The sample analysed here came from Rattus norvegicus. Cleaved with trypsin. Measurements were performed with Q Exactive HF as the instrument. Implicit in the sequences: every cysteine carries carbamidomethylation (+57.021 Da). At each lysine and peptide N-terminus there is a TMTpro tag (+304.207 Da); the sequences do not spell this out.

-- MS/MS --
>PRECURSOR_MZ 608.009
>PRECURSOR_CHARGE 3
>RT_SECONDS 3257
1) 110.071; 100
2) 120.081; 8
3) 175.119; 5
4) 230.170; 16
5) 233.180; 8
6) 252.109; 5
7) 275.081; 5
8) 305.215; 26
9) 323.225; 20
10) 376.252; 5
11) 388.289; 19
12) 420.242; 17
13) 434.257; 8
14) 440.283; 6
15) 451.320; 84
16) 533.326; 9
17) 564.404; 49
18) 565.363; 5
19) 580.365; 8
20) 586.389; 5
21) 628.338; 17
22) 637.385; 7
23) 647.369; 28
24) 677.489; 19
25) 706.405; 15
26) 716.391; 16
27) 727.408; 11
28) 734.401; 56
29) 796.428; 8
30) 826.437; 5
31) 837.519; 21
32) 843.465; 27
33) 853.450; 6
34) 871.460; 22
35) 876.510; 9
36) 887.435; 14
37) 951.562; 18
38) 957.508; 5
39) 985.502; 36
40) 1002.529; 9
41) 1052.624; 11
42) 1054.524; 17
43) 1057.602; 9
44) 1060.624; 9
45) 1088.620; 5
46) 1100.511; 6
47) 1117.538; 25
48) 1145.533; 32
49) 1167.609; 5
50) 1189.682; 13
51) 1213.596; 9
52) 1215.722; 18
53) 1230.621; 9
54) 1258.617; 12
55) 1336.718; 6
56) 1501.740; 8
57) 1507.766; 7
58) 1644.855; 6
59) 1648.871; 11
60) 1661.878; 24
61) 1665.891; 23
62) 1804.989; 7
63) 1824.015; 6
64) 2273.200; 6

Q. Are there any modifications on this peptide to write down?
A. No, none.

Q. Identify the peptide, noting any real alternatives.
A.
1. DLNSHNCLIK (prob. 0.99)

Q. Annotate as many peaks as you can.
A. 110.071 = immonium H, 451.320 = y1, 734.401 = b4, 564.404 = y2, 985.502 = b6, 1145.533 = b7, 647.369 = b3, 843.465 = a5, 305.215 = intact tag, 1117.538 = a7, 871.460 = b5, 837.519 = y4, 677.489 = y3, 951.562 = y5, 420.242 = b1, 716.391 = b4-H2O, 706.405 = a4, 1258.617 = b8, 533.326 = b2, 1230.621 = a8, 853.450 = b5-H2O, 1088.620 = y6, 275.081 = internal NC, 957.508 = a6, 252.109 = internal HN

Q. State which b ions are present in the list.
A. b1, b2, b3, b4, b5, b6, b7 and b8.

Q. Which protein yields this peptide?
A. LIM domain kinase 2 (Limk2, P53670), residues 451 to 460.